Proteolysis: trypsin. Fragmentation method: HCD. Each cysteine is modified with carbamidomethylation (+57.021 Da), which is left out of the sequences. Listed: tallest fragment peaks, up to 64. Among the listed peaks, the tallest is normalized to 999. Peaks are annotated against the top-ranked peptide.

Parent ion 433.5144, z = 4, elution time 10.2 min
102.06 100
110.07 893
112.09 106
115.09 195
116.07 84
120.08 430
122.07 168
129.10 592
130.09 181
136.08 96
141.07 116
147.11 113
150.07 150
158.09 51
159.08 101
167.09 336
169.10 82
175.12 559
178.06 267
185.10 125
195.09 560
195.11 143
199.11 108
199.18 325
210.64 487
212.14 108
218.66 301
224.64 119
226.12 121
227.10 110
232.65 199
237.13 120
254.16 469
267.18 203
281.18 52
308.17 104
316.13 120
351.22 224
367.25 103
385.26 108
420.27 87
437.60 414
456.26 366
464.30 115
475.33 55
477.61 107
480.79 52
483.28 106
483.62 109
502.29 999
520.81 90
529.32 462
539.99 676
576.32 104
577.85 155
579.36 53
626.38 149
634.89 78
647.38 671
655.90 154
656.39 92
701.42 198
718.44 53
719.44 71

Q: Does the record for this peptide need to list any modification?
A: No.

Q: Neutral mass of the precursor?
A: First m/z − 1.00728, then × 4: 1730.028 Da.

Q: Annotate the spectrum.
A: 175.12 = y1, 385.26 = y3, 480.79 = y8++, 529.32 = y9++, 655.90 = y11++, 437.60 = y11+++, 483.28 = y12+++, 502.29 = y13+++, 539.99 = y14+++, 158.09 = y1-NH3, 367.25 = y3-H2O, 718.44 = y6-NH3, 520.81 = y9-NH3++, 647.38 = y11-NH3++, 199.18 = a2, 167.09 = int GH-CO, 195.09 = int GH, 195.11 = int PP, 226.12 = int PQ, 254.16 = int PR, 308.17 = int LGH, 351.22 = int PRP, 464.30 = int PRPL, 576.32 = int PRPPQ, 110.07 = Imm-H, 112.09 = Imm-R-NH3, 483.62 = y12+++ isotope

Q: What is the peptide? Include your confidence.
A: LLGHPRPPQPPRPLR
Match confidence: secure
Competing matches: n/a

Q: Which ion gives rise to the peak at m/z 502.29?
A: That peak, m/z 502.29, is y13+++: the last 13 residues (GHPRPPQPPRPLR), charge 3+.

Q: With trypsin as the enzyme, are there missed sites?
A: No, none.

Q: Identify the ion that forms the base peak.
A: You are looking at y13+++ at m/z 502.29, which corresponds to the last 13 residues (GHPRPPQPPRPLR), charge 3+.